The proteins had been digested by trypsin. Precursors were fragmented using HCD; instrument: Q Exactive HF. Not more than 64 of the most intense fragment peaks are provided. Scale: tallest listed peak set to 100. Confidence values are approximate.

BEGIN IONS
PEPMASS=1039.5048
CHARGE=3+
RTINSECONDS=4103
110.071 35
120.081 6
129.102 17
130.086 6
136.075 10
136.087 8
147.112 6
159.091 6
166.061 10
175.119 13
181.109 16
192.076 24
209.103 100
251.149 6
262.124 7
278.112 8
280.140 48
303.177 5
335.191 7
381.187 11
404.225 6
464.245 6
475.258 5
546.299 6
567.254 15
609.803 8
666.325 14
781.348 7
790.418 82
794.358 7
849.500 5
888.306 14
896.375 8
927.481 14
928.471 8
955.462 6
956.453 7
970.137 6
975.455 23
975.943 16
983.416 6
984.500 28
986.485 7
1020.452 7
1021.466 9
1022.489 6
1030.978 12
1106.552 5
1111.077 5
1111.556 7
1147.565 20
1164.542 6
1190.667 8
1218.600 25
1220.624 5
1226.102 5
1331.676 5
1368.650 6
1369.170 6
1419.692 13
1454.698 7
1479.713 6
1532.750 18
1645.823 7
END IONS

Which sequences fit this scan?
1. AHATGEVDDSKFNVLGGSIAYGHPFAATGAR 0.90

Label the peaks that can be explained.
209.103 (b2), 790.418 (y8), 280.140 (b3), 110.071 (imm. H), 984.500 (y10), 1218.600 (y12), 1147.565 (y11), 1532.750 (y16), 181.109 (a2), 567.254 (b6), 666.325 (b7), 927.481 (y9), 175.119 (y1), 381.187 (b4), 136.075 (imm. Y), 896.375 (b9), 609.803 (y12^2+), 1645.823 (y17), 781.348 (b8), 1454.698 (y29^2+), 546.299 (y6), 120.081 (imm. F), 464.245 (y9^2+), 1368.650 (y27^2+), 404.225 (y4), 983.416 (b10), 1111.077 (y22^2+), 303.177 (y3), 1331.676 (y13), 1226.102 (y24^2+), 475.258 (y5)

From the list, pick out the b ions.
b2, b3, b4, b6, b7, b8, b9 and b10.